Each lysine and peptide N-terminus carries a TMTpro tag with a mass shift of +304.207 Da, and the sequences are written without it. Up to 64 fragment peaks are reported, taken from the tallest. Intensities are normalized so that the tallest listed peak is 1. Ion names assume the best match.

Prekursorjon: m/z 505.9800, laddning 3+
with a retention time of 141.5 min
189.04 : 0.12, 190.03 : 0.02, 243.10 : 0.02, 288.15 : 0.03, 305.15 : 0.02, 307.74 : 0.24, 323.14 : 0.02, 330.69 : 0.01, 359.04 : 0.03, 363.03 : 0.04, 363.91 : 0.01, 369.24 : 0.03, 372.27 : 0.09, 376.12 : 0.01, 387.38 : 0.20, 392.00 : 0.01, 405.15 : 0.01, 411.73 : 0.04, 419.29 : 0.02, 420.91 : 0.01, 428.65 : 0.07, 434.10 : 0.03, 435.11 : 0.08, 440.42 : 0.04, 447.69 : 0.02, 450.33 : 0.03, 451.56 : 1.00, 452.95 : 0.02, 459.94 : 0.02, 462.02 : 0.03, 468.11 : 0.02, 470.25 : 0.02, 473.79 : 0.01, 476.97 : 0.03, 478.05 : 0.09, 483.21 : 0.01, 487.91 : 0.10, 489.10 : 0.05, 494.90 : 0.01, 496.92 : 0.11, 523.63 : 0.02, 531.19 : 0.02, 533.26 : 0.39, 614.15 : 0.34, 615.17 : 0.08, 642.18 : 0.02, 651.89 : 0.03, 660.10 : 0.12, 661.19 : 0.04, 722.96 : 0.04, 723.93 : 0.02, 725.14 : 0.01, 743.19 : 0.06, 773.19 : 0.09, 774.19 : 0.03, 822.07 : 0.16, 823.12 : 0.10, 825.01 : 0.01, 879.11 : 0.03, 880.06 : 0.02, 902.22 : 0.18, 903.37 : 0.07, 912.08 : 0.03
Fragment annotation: {"b5++": 451.56, "b6++": 533.26, "y2": 614.15, "y2++": 307.74, "b4++": 387.38, "b5": 902.22, "b3": 660.10, "y3++": 372.27, "b4": 773.19, "y2 iso1": 615.17, "b5 iso1": 903.37, "y4++": 428.65, "y3": 743.19, "b3 iso1": 661.19, "b4 iso1": 774.19, "y1-NH3": 434.10, "b2": 531.19}
Match: IIEIEYK
Chance of being right: 98%
Close rivals: nothing close
Monoisotopic mass: 1514.9205 Da | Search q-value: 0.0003 | Protein: DNA ligase (32.95, B6V2K8) | Protein's organism: Bacillus phage

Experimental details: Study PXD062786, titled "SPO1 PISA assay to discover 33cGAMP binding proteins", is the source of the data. The sample derives from Bacillus phage SPO1. Conditions of this sample: material: phage-infected cell lysate; extract: soluble protein after heat treatment (PISA); multiplexed conditions: buffer control, 3′3′-cGAMP 200 µM, 3′3′-cGG 200 µM; heat gradient 48–58 °C. Digested with trypsin. Fragmentation: CID; instrument: Orbitrap Eclipse. The fragment scans are low resolution (about ±0.5 m/z).